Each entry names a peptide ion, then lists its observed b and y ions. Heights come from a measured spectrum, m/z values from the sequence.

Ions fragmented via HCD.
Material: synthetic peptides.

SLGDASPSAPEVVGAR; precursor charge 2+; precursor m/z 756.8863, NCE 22
1. 982.5316 / 100 "y10"
2. 531.2409 / 28 "b6"
3. 727.4097 / 27 "y7"
4. 1069.5636 / 27 "y11"
5. 656.8282 / 12 "y14^2+"
6. 444.2089 / 11 "b5"
7. 491.7694 / 11 "y10^2+"
8. 786.3629 / 10 "b9"
9. 1140.6007 / 8 "y12"
10. 373.1718 / 7 "b4"
11. 303.1775 / 6 "y3"
12. 535.2855 / 6 "y11^2+"
13. 885.4789 / 5 "y9"
14. 201.1234 / 4 "b2"
15. 402.2459 / 4 "y4"
16. 798.4468 / 4 "y8"
17. 1210.5950 / 3 "b13"
18. 1312.6492 / 3 "y14"
19. 628.2937 / 2 "b7"
20. 715.3257 / 2 "b8"
21. 175.1190 / 1 "y1"
22. 258.1448 / 1 "b3"
23. 501.3144 / 1 "y5"
24. 1111.5266 / 1 "b12"
25. 1255.6277 / 1 "y13"

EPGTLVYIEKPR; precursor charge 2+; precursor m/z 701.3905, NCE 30
1. 805.4567 / 100 "y6"
2. 904.5251 / 70 "y7"
3. 642.3933 / 28 "y5"
4. 1017.6091 / 28 "y8"
5. 529.3093 / 17 "y4"
6. 272.1717 / 15 "y2"
7. 400.2667 / 15 "y3"
8. 636.8691 / 13 "y11^2+"
9. 1175.6783 / 12 "y10"
10. 509.3082 / 5 "y8^2+"
11. 588.3428 / 5 "y10^2+"
12. 403.2320 / 4 "y6^2+"
13. 452.7662 / 4 "y7^2+"
14. 175.1190 / 3 "y1"
15. 498.2558 / 3 "b5"
16. 597.3243 / 3 "b6"
17. 1118.6569 / 3 "y9"
18. 385.1718 / 2 "b4"
19. 559.8320 / 2 "y9^2+"

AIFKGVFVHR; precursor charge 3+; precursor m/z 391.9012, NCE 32
1. 714.4045 / 100 "y6"
2. 558.3147 / 40 "y4"
3. 312.1779 / 38 "y2"
4. 175.1190 / 30 "y1"
5. 411.2463 / 30 "y3"
6. 421.7534 / 25 "y7^2+"
7. 657.3831 / 11 "y5"
8. 495.2876 / 10 "y8^2+"
9. 842.4995 / 9 "y7"
10. 185.1284 / 8 "b2"
11. 616.3817 / 7 "b6"
12. 156.5926 / 6 "y2^2+"
13. 279.6610 / 5 "y4^2+"
14. 517.3133 / 5 "b5"
15. 206.1268 / 3 "y3^2+"
16. 357.7059 / 3 "y6^2+"
17. 763.4501 / 2 "b7"
18. 332.1969 / 1 "b3"
19. 551.8297 / 1 "y9^2+"

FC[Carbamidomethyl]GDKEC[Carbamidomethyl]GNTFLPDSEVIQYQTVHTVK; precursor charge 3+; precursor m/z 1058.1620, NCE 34
1. 484.2878 / 100 "y4"
2. 975.5258 / 59 "y8"
3. 308.1064 / 56 "b2"
4. 1103.5844 / 52 "y9"
5. 1216.6685 / 52 "y10"
6. 1429.5875 / 44 "b12"
7. 684.4039 / 41 "y6"
8. 585.2211 / 37 "b10^2+"
9. 737.2923 / 37 "b6"
10. 812.4625 / 37 "y7"
11. 347.2289 / 33 "y3"
12. 1743.8912 / 33 "y15"
13. 583.3562 / 30 "y5"
14. 1169.4351 / 30 "b10"
15. 147.1128 / 26 "y1"
16. 1315.7368 / 22 "y11"
17. 480.1548 / 19 "b4"
18. 1068.3873 / 19 "b9"
19. 534.6973 / 15 "b9^2+"
20. 897.3229 / 15 "b7"
21. 608.2497 / 11 "b5"
22. 658.7554 / 11 "b11^2+"
23. 1316.5034 / 11 "b11"
24. 1531.8115 / 11 "y13"
25. 246.1812 / 7 "y2"

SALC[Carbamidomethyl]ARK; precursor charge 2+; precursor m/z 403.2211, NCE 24
1. 324.1865 / 100 "y5^2+"
2. 534.2817 / 98 "y4"
3. 647.3657 / 89 "y5"
4. 159.0764 / 45 "b2"
5. 359.7051 / 36 "y6^2+"
6. 374.2510 / 22 "y3"
7. 272.1605 / 10 "b3"
8. 147.1128 / 9 "y1"
9. 267.6445 / 7 "y4^2+"
10. 659.3293 / 6 "b6"
11. 303.2139 / 4 "y2"
12. 718.4028 / 4 "y6"
13. 330.1683 / 2 "b6^2+"
14. 432.1911 / 1 "b4"

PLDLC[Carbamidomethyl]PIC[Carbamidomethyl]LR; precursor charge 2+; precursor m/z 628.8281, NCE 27
1. 658.3705 / 100 "y5"
2. 1046.5122 / 78 "y8"
3. 818.4011 / 61 "y6"
4. 326.1711 / 58 "b3"
5. 211.1441 / 27 "b2"
6. 931.4852 / 27 "y7"
7. 599.2858 / 25 "b5"
8. 439.2551 / 24 "b4"
9. 1159.5962 / 15 "y9"
10. 448.2337 / 8 "y3"
11. 175.1190 / 4 "y1"
12. 561.3177 / 4 "y4"
13. 580.3018 / 4 "y9^2+"
14. 409.7042 / 3 "y6^2+"
15. 288.2030 / 2 "y2"
16. 809.4226 / 2 "b7"
17. 1082.5374 / 2 "b9"
18. 969.4532 / 1 "b8"

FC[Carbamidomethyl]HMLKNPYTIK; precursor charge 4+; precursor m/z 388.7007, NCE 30
1. 147.1128 / 100 "y1"
2. 361.2445 / 66 "y3"
3. 621.3607 / 50 "y5"
4. 445.1653 / 42 "b3"
5. 311.1840 / 39 "y5^2+"
6. 466.2175 / 35 "b7^2+"
7. 260.1969 / 27 "y2"
8. 524.3079 / 26 "y4"
9. 689.2898 / 19 "b5"
10. 576.2057 / 17 "b4"
11. 735.4036 / 13 "y6"
12. 308.1064 / 11 "b2"
13. 409.1960 / 10 "b6^2+"
14. 468.9091 / 10 "y11^3+"
15. 514.7438 / 10 "b8^2+"
16. 432.2529 / 8 "y7^2+"
17. 817.3848 / 8 "b6"
18. 223.0863 / 4 "b3^2+"
19. 311.1474 / 4 "b7^3+"
20. 554.3152 / 3 "y9^2+"
21. 863.4985 / 3 "y7"

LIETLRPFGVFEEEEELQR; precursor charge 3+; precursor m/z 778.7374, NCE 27
1. 1054.5184 / 100 "y17^2+"
2. 227.1754 / 24 "b2"
3. 989.9971 / 24 "y16^2+"
4. 932.4319 / 22 "y7"
5. 803.3893 / 20 "y6"
6. 1126.6619 / 20 "b10"
7. 674.3468 / 17 "y5"
8. 1061.4746 / 16 "y8"
9. 545.3042 / 11 "y4"
10. 726.4509 / 10 "b6"
11. 1208.5430 / 10 "y9"
12. 416.2616 / 9 "y3"
13. 1111.0604 / 9 "y18^2+"
14. 175.1190 / 7 "y1"
15. 303.1775 / 7 "y2"
16. 939.4733 / 7 "y15^2+"
17. 1027.5935 / 7 "b9"
18. 882.9312 / 6 "y14^2+"
19. 1273.7303 / 5 "b11"
20. 356.2180 / 4 "b3"
21. 563.8346 / 4 "b10^2+"
22. 804.8807 / 4 "y13^2+"
23. 604.7751 / 3 "y9^2+"
24. 1402.7729 / 3 "b12"
25. 457.2657 / 2 "b4"
26. 514.3004 / 2 "b9^2+"
27. 637.3688 / 2 "b11^2+"
28. 701.8901 / 2 "b12^2+"
29. 970.5720 / 2 "b8"
30. 1608.7540 / 2 "y13"
31. 766.4114 / 1 "b13^2+"
32. 1364.6328 / 1 "y11"
33. 1531.8156 / 1 "b13"

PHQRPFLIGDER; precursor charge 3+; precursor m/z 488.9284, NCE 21
1. 581.3118 / 100 "b10^2+"
2. 304.1616 / 63 "y2"
3. 615.8331 / 62 "y10^2+"
4. 616.3314 / 37 "b5"
5. 235.1190 / 25 "b2"
6. 684.3625 / 23 "y11^2+"
7. 438.7456 / 15 "b7^2+"
8. 495.2876 / 12 "b8^2+"
9. 476.2100 / 9 "y4"
10. 589.2940 / 7 "y5"
11. 645.8331 / 6 "b11^2+"
12. 175.1190 / 4 "y1"
13. 551.8038 / 4 "y9^2+"
14. 260.1429 / 3 "b4^2+"
15. 876.4839 / 3 "b7"
16. 382.2036 / 2 "b6^2+"
17. 295.1506 / 1 "y5^2+"
18. 473.7533 / 1 "y8^2+"
19. 519.2786 / 1 "b4"
20. 946.4993 / 1 "y8"

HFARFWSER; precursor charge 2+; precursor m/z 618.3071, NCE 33
1. 175.1190 / 100 "y1"
2. 285.1346 / 49 "b2"
3. 1061.4951 / 41 "b8"
4. 549.7776 / 22 "y8^2+"
5. 724.3413 / 20 "y5"
6. 512.2728 / 10 "b4"
7. 476.2434 / 9 "y7^2+"
8. 577.2729 / 7 "y4"
9. 845.4205 / 7 "b6"
10. 531.2512 / 6 "b8^2+"
11. 304.1616 / 5 "y2"
12. 466.7299 / 5 "b7^2+"
13. 659.3412 / 5 "b5"
14. 932.4526 / 5 "b7"
15. 951.4796 / 4 "y7"

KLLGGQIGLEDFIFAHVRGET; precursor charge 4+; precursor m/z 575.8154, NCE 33
1. 597.3719 / 100 "b6"
2. 710.8464 / 55 "y12^2+"
3. 795.8992 / 49 "y14^2+"
4. 916.4636 / 42 "y8"
5. 646.3251 / 41 "y11^2+"
6. 769.3951 / 31 "y7"
7. 698.3580 / 29 "y6"
8. 458.7354 / 26 "y8^2+"
9. 588.8116 / 26 "y10^2+"
10. 767.4774 / 23 "b8"
11. 515.2775 / 18 "y9^2+"
12. 561.2991 / 17 "y5"
13. 462.2307 / 15 "y4"
14. 355.2704 / 12 "b3"
15. 710.4559 / 11 "b7"
16. 1029.5476 / 11 "y9"
17. 469.3133 / 10 "b5"
18. 299.1896 / 8 "b6^2+"
19. 349.6826 / 8 "y6^2+"
20. 384.2423 / 5 "b8^2+"
21. 385.2012 / 5 "y7^2+"
22. 412.2918 / 5 "b4"
23. 852.4412 / 5 "y15^2+"
24. 880.5615 / 5 "b9"
25. 242.1863 / 4 "b2"
26. 355.7316 / 3 "b7^2+"
27. 1176.6160 / 3 "y10"
28. 120.0655 / 2 "y1"
29. 392.8769 / 2 "y10^3+"
30. 511.9281 / 2 "y13^3+"
31. 1291.6429 / 2 "y11"